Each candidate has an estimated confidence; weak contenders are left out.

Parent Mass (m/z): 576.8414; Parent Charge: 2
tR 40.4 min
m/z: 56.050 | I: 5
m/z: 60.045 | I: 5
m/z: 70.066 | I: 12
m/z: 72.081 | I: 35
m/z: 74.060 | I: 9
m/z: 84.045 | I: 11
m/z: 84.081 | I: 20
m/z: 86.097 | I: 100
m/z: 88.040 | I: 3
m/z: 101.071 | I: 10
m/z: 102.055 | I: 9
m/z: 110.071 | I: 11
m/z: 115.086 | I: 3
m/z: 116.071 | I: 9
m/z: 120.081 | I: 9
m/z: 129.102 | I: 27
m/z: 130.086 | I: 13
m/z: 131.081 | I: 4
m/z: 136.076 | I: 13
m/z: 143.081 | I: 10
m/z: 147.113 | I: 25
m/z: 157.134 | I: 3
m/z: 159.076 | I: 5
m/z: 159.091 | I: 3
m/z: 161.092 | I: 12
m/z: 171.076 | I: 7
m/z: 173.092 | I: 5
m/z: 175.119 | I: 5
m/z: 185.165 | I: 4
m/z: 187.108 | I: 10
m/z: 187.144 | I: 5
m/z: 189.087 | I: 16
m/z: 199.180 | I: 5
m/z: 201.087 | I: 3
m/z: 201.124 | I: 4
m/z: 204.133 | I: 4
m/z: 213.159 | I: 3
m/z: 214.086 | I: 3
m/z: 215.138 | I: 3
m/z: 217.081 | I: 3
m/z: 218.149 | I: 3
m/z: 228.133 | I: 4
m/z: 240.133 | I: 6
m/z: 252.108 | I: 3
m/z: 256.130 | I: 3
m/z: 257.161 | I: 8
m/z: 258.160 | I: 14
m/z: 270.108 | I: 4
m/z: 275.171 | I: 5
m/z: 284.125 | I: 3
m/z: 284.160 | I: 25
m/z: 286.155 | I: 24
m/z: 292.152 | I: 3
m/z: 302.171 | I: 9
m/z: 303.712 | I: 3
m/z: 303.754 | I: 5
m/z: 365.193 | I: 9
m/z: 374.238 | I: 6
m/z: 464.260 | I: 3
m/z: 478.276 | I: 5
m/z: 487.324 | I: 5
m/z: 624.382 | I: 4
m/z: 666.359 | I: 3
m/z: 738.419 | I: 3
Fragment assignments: 147.11 is y1, 275.17 is y2, 374.24 is y3, 487.32 is y4, 624.38 is y5, 738.42 is y6, 189.09 is b2, 302.17 is b3, 666.36 is b6, 129.10 is y1-H2O, 130.09 is y1-NH3, 257.16 is y2-H2O, 171.08 is b2-H2O, 284.16 is b3-H2O, 60.05 is a1, 161.09 is a2, 185.17 is LV-CO internal, 187.14 is TL-CO internal, 213.16 is LV internal, 215.14 is TL internal, 228.13 is LN internal, 252.11 is NH internal, 365.19 is LNH internal, 464.26 is NHLV internal, 478.28 is LLNH internal, 72.08 is immonium V, 74.06 is immonium T, 84.05 is immonium Q-NH3, 84.08 is immonium K-NH3, 86.10 is immonium L/I, 101.07 is immonium Q, 110.07 is immonium H
Peptide call: STLLNHLVQK
Estimated confidence: 99%
Mods: none
Elemental formula: C51H89N15O15
Monoisotopic mass: 1151.6663 Da
Precursor error: +1.7 ppm
Measured neutral mass: 1151.668 Da
Order not fixed by the main ion series: S1-T2

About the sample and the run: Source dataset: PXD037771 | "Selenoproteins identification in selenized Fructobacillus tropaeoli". The material is from Fructobacillus tropaeoli. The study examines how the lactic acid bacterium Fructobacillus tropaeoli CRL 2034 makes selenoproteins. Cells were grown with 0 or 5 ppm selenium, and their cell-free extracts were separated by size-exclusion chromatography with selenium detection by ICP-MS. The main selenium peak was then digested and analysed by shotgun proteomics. Conditions of this sample: strain: CRL 2034; material: cell-free extract; medium: MRSf; time: 24 h growth; extract: size-exclusion chromatography selenium peak fraction, trypsin digest. Peptides were produced with trypsin as the protease. Fragment spectra were generated by HCD and measured on Q Exactive HF.